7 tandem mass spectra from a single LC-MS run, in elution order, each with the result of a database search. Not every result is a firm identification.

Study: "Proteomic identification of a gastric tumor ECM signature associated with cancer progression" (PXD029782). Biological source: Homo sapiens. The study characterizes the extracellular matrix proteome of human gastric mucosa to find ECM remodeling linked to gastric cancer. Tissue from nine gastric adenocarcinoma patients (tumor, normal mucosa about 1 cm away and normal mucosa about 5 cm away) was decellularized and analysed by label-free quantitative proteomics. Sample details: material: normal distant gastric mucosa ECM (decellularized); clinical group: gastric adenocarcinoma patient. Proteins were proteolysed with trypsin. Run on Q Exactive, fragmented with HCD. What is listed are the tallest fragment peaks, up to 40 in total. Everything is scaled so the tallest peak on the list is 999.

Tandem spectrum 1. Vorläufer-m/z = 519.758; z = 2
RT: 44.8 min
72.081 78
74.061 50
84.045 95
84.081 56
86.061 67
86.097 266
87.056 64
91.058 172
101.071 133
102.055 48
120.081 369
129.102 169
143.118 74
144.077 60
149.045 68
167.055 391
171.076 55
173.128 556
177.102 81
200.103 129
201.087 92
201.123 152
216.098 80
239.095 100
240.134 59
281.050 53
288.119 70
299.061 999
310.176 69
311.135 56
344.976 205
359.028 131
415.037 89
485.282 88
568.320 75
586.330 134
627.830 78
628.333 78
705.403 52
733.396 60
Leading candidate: unknown

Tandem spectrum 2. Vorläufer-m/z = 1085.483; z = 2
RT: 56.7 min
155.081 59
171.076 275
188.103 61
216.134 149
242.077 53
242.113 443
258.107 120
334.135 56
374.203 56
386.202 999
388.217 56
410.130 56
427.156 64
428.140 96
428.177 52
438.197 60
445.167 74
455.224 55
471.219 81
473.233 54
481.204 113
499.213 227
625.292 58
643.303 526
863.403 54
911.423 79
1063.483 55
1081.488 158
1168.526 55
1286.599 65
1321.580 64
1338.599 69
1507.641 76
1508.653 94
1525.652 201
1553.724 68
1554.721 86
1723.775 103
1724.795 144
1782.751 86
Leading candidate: GSDGQP(ox)GPP(ox)GPP(ox)GTAGFP(ox)GSP(ox)GAK - 15% or GSDGQPGPP(ox)GP(ox)P(ox)GTAGFP(ox)GSP(ox)GAK - 10%
Too few site-determining ions to place the modification firmly.
Marked peaks for the first candidate:
m/z 1525.652: b17
m/z 428.140: b5-NH3
m/z 1508.653: b17-H2O M+1
m/z 1782.751: b20
m/z 1507.641: b17-H2O
m/z 445.167: b5
m/z 427.156: b5-H2O
m/z 388.217: y4
m/z 863.403: y19²⁺
m/z 242.077: b3-H2O

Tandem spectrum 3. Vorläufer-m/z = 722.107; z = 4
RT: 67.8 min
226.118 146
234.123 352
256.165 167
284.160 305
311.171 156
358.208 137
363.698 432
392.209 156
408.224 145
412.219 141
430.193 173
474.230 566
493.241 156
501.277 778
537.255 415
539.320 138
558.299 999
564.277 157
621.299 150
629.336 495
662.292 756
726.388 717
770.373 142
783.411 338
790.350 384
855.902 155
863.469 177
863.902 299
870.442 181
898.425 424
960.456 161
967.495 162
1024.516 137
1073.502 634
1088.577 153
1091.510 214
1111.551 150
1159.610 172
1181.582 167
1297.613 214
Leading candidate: no reliable match

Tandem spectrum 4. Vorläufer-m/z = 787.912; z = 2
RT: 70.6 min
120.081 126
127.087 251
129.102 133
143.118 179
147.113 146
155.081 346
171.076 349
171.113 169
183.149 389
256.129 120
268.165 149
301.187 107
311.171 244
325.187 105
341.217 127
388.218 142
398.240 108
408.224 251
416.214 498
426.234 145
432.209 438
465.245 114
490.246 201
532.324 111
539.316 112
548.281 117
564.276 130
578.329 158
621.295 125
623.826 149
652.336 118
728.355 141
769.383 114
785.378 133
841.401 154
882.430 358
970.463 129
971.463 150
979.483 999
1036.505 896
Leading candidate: GLTGPIGPPGPAGAP(ox)GDK - 65%
Marked peaks:
m/z 979.483: y11
m/z 1036.505: y12
m/z 432.209: y4
m/z 882.430: y10
m/z 171.076: internal P(ox)G
m/z 155.081: internal GP
m/z 127.087: internal GP-CO
m/z 408.224: b5-H2O
m/z 311.171: b4-H2O
m/z 490.246: y11²⁺
m/z 143.118: a2
m/z 171.113: b2
m/z 578.329: b7-H2O
m/z 623.826: y14²⁺
m/z 268.165: internal GPI
m/z 147.113: y1
m/z 426.234: b5
m/z 728.355: y8
m/z 129.102: y1-H2O
m/z 785.378: y9
m/z 256.129: internal TGP
m/z 652.336: y15²⁺
m/z 539.316: b6
m/z 398.240: a5
m/z 325.187: internal GPIG

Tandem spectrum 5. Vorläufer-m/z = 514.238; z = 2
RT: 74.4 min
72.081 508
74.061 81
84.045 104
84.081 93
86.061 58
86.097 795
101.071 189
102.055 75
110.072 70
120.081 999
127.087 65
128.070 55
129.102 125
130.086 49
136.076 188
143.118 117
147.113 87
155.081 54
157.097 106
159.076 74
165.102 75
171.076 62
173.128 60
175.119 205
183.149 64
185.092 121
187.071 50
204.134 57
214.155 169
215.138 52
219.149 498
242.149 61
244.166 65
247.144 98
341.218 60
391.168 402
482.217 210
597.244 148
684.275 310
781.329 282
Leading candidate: VFPSDFC(cam)R - 99%
Chemical formula: C46H66N12O13S
Monoisotopic mass: 1026.4593 Da
Bond coverage: 5 of 7
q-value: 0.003
Marked peaks:
m/z 120.081: imm(F)
m/z 72.081: imm(V)
m/z 219.149: a2
m/z 391.168: y6²⁺
m/z 684.275: y5
m/z 781.329: y6
m/z 482.217: y3
m/z 175.119: y1
m/z 597.244: y4
m/z 185.092: internal PS
m/z 157.097: internal PS-CO
m/z 247.144: b2

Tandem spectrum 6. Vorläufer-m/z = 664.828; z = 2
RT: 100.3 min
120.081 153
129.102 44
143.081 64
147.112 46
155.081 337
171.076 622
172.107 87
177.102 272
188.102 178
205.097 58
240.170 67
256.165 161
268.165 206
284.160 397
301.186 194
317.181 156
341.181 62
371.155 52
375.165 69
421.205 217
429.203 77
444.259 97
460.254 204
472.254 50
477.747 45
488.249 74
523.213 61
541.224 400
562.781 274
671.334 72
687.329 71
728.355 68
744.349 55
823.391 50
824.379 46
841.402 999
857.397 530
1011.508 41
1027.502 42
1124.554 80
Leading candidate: GFP(ox)GLPGPSGEP(ox)GK - 50% or GFP(ox)GLP(ox)GPSGEPGK - 20%
Too few site-determining ions to place the modification firmly.
Marked peaks for the first candidate:
m/z 841.402: y9
m/z 171.076: internal P(ox)G
m/z 541.224: internal PSGEP(ox)G
m/z 284.160: internal P(ox)GL
m/z 155.081: internal PG
m/z 562.781: y12²⁺
m/z 177.102: a2
m/z 421.205: y9²⁺
m/z 268.165: internal GLP
m/z 460.254: a5
m/z 317.181: y3
m/z 120.081: imm(F)
m/z 1124.554: y12
m/z 488.249: b5
m/z 687.329: y7
m/z 375.165: b4
m/z 143.081: internal P(ox)G-CO
m/z 205.097: b2
m/z 744.349: y8
m/z 371.155: internal PSGE
m/z 823.391: y9-H2O
m/z 824.379: y9-NH3
m/z 147.112: y1
m/z 477.747: y10²⁺
m/z 129.102: y1-H2O
m/z 1011.508: y11

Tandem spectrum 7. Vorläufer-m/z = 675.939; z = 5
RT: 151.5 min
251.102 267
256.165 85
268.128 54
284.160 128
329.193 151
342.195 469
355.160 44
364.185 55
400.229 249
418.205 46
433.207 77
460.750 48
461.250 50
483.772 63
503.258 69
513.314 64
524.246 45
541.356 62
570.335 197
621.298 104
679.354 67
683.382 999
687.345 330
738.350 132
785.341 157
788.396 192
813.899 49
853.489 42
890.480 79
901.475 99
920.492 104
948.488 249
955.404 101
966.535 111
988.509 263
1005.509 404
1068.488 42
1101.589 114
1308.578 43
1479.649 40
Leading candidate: DGPRGPTGPIGPP(ox)GPAGQP(ox)GDKGEGGAP(ox)GLP(ox)GIAGPR - 25%
Marked peaks:
m/z 683.382: y7
m/z 342.195: y7²⁺
m/z 1005.509: b11
m/z 400.229: y4
m/z 948.488: b10
m/z 570.335: y6
m/z 329.193: y3
m/z 738.350: b8
m/z 284.160: internal P(ox)GL
m/z 966.535: y10
m/z 920.492: a10
m/z 503.258: b11²⁺
m/z 513.314: y5
m/z 483.772: y10²⁺
m/z 268.128: internal GPP(ox)
m/z 418.205: b9²⁺
m/z 524.246: internal P(ox)GPAGQ
m/z 853.489: y9